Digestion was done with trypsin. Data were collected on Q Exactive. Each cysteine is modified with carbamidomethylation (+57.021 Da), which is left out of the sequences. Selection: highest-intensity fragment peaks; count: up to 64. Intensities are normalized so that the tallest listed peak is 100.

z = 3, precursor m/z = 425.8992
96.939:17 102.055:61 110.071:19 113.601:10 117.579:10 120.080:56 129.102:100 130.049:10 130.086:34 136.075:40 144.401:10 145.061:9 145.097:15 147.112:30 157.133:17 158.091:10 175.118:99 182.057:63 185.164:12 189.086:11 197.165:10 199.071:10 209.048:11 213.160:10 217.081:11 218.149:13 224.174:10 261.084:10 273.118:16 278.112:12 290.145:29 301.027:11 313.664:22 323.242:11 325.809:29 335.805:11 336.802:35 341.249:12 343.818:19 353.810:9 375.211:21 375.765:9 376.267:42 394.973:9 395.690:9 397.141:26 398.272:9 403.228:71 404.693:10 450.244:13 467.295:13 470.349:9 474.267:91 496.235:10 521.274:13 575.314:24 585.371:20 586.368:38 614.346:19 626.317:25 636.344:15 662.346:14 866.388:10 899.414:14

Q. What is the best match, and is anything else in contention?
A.
1) KLVGSESTALDR (99%)

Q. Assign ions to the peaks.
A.
ion	m/z
y1	175.118
y2	290.145
y3	403.228
y4	474.267
y5	575.314
y6	662.346
b3	341.249
b4	398.272
b6	614.346
y1-NH3	158.091
y2-NH3	273.118
b2-H2O	224.174
b3-H2O	323.242
b5-H2O	467.295
imm E	102.055

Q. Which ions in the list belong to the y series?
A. y1, y2, y3, y4, y5 and y6.

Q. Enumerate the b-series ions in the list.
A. b3, b4 and b6.

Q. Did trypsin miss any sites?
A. Count: 1. Location: after K1.